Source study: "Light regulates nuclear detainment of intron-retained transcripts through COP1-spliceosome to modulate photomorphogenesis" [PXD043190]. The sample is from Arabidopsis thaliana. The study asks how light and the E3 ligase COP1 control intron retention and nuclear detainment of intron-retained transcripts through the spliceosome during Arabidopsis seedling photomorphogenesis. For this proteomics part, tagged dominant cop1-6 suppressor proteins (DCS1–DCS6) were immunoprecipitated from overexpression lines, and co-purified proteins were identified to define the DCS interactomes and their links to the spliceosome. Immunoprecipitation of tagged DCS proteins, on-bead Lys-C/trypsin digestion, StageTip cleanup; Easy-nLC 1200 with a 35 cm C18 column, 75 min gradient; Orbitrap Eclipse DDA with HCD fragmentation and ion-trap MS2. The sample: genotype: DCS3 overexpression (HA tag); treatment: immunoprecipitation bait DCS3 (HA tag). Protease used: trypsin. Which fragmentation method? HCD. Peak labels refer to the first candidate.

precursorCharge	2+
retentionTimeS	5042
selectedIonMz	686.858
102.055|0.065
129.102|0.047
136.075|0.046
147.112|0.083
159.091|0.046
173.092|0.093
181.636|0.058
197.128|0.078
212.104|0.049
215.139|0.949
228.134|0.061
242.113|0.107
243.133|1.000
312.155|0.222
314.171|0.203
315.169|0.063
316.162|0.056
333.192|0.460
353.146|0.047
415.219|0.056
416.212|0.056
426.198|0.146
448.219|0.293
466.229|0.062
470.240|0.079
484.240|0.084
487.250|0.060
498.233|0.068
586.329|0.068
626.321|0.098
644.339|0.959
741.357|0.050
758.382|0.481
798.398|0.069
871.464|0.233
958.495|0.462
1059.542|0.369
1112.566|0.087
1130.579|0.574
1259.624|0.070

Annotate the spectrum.
147.112 = y(1) +K | 333.192 = y(2) +W | 448.219 = y(3) +D | 644.339 = y(5) +PV | 758.382 = y(6) +N | 871.464 = y(7) +L | 958.495 = y(8) +S | 1059.542 = y(9) +T | 1130.579 = y(10) +A | 1259.624 = y(11) +E | 243.133 = b(2) +LE | 314.171 = b(3) +A | 415.219 = b(4) +T | 129.102 = y(1)-H2O | 316.162 = y(2)-NH3 | 626.321 = y(5)-H2O | 741.357 = y(6)-NH3 | 1112.566 = y(10)-H2O | 484.240 = b(5)-H2O | 215.139 = a(2) | 173.092 = int(AT) | 197.128 = int(PV) | 212.104 = int(NP) | 228.134 = int(LN) | 312.155 = int(PVD) | 315.169 = int(SLN) | 416.212 = int(TSLN) | 426.198 = int(NPVD) | 498.233 = int(PVDW) | 102.055 = immonium E | 159.091 = immonium W

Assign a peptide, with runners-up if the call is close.
LEATSLNPVDWK
Chance of being right: 99%
Lower-ranked matches: none close

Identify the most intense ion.
The peak at m/z 243.133 belongs to b(2), i.e. the first 2 residues (LE), charge 1+.

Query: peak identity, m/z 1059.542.
Ion y(9) is the peak at m/z 1059.542: the last 9 residues (TSLNPVDWK), charge 1+.

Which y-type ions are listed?
y1, y2, y3, y5, y6, y7, y8, y9, y10 and y11.

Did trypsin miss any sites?
It has none.